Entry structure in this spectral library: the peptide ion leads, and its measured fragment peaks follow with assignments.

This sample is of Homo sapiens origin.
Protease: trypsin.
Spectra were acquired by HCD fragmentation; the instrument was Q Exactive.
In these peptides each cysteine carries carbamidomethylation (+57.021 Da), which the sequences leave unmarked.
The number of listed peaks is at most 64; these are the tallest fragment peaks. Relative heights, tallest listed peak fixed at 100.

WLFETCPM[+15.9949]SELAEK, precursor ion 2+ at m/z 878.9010
115.087	4	?
119.081	4	?
120.081	19	Imm-F
129.102	10	y1-H2O
130.065	13	?
130.086	7	y1-NH3
132.081	4	?
133.043	4	Imm-C(cam)
136.075	8	?
147.113	12	y1
159.091	27	Imm-W
170.060	7	?
187.086	8	?
200.143	16	?
226.155	4	?
227.154	9	?
230.095	6	int. CP-CO
232.112	3	?
233.165	6	int. LF-CO
244.165	17	?
245.095	6	int. PM[+15.9949]
246.127	4	?
249.123	9	int. FE-CO
255.149	40	?
258.091	13	int. CP
258.144	6	y2-H2O
261.160	6	int. LF
262.085	5	int. TC
272.175	100	a2
276.156	6	y2
277.118	19	int. FE
283.144	10	?
300.170	50	b2
347.192	10	y3
360.155	6	int. FET-H2O
378.165	9	int. FET
390.202	3	int. LFE
402.217	5	?
405.158	3	?
447.238	12	b3
460.276	11	y4
460.722	7	y8 2+
461.169	8	int. PM[+15.9949]SE
531.262	3	?
574.252	6	int. PM[+15.9949]SEL
576.279	4	b4
589.318	4	y5
645.290	5	int. PM[+15.9949]SELA
676.352	11	y6
774.331	6	?
856.440	37	y8-CH4SO
905.427	3	?
920.437	60	y8
1016.469	16	y9-CH4SO
1080.463	20	y9
1117.515	17	y10-CH4SO
1181.516	25	y10
1246.559	14	y11-CH4SO
1292.546	4	y11-H2O
1310.560	14	y11
1393.630	27	y12-CH4SO
1457.625	27	y12
1499.746	3	?
1570.704	4	y13
Reliability: confident

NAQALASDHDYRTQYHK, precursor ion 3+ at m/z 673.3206
101.071	37	Imm-Q
110.071	37	Imm-H
113.071	6	?
127.050	5	?
129.102	61	y1-H2O
130.086	10	y1-NH3
141.066	16	?
147.112	15	y1
156.077	6	?
158.092	60	a2
175.119	15	?
185.128	6	int. AL
186.087	35	b2
200.103	17	int. AQ
200.139	12	?
203.114	10	?
281.124	5	?
284.171	16	y2
297.119	17	b3-NH3
303.869	5	?
303.886	7	?
314.145	53	b3
368.156	6	b4-NH3
385.182	22	b4
498.255	29	y7 2+
605.623	14	?
605.953	18	?
615.292	13	y9-H2O 2+
624.297	43	y9 2+
637.338	6	?
640.639	18	?
664.859	14	?
668.324	18	?
668.825	28	?
681.808	10	y10 2+
687.790	5	?
725.326	32	y11 2+
730.838	6	?
751.840	13	y12-H2O 2+
752.341	15	y12-H2O 2+ iso1
760.845	72	y12 2+
765.851	6	?
766.351	12	?
779.851	5	?
788.859	12	?
808.381	20	y13-H2O 2+
817.384	61	y13 2+
843.895	22	y14-H2O 2+
852.904	100	y14 2+
857.903	10	?
888.474	11	?
899.420	13	?
907.930	11	y15-H2O 2+
908.424	42	b9
916.933	25	y15 2+
957.437	6	?
957.945	12	?
959.516	9	?
960.455	6	?
995.502	22	y7
1074.538	14	?
1144.568	11	?
1145.577	33	?
1247.594	5	y9
Reliability: confident

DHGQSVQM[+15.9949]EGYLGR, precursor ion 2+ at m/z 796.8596
110.071	9	Imm-H
129.102	14	?
136.075	5	Imm-Y
175.118	7	y1
215.139	6	?
225.098	18	a2
232.140	14	y2
236.066	12	?
243.133	7	?
253.093	100	b2
258.145	6	?
292.103	5	b3-H2O
303.877	7	?
310.114	26	b3
327.140	7	?
345.225	9	y3
372.176	5	?
410.177	5	a4
420.161	3	b4-H2O
438.172	22	b4
453.767	8	?
454.268	19	?
507.194	8	b5-H2O
525.204	10	b5
565.308	14	y5
606.260	11	b6-H2O
624.272	7	b6
664.398	5	?
665.403	7	?
694.349	9	y6
707.343	9	y13-CH4SO 2+
739.341	10	y13 2+
747.341	18	?
752.329	6	b7
755.856	9	?
756.347	11	?
764.858	35	prec-CH4SO 2+
777.384	10	y7-CH4SO
779.340	16	?
787.854	11	prec-H2O 2+
788.347	17	prec-NH3 2+
794.445	7	?
829.384	7	?
831.393	5	?
841.384	8	y7
905.444	19	y8-CH4SO
906.526	14	?
907.530	17	?
969.444	19	y8
1004.516	11	y9-CH4SO
1059.491	6	?
1068.513	12	y9
1091.545	29	y10-CH4SO
1155.544	25	y10
1219.592	11	?
1222.557	5	?
1259.608	5	?
1276.624	53	y12-CH4SO
1283.600	8	y11
1323.606	5	y12-NH3
1340.621	45	y12
1478.688	11	?
1479.690	22	?
1480.694	23	?
Reliability: confident

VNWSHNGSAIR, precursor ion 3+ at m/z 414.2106
110.071	48	Imm-H
127.086	7	?
129.102	7	?
130.065	27	?
132.080	6	?
142.061	4	?
158.092	6	y1-NH3
159.091	35	Imm-W
169.076	5	?
169.097	23	?
170.059	6	?
175.119	32	y1
186.123	5	a2
197.092	12	b2-NH3
197.103	5	int. SH-CO
207.087	4	int. SH-H2O
208.071	5	?
214.118	12	b2
225.098	21	int. SH
252.109	8	int. HN
256.108	10	?
271.176	4	y2-NH3
273.134	28	int. NW-CO
284.102	11	?
288.203	6	y2
301.129	11	int. NW
339.141	4	int. SHN
356.726	5	?
359.239	12	y3
369.187	10	y7-NH3 2+
377.700	51	y7 2+
388.162	3	int. NWS
393.167	4	int. WSH-H2O
394.692	3	?
411.176	4	int. WSH
412.211	6	y8-H2O 2+
421.216	29	y8 2+
430.276	4	?
446.270	10	y4
480.196	4	?
496.736	5	?
497.228	6	?
501.313	6	?
503.292	54	y5
505.742	18	y9-NH3 2+
514.255	11	y9 2+
519.248	7	?
525.218	3	int. NWSH
553.758	5	?
554.253	7	?
562.764	21	y10-NH3 2+
571.277	12	y10 2+
571.341	3	?
582.297	4	?
583.280	4	?
600.307	13	y6-NH3
617.335	100	y6
628.304	4	?
737.367	6	y7-NH3
754.393	46	y7
823.413	6	y8-H2O
824.401	8	y8-NH3
841.424	68	y8
908.431	5	?
Reliability: confident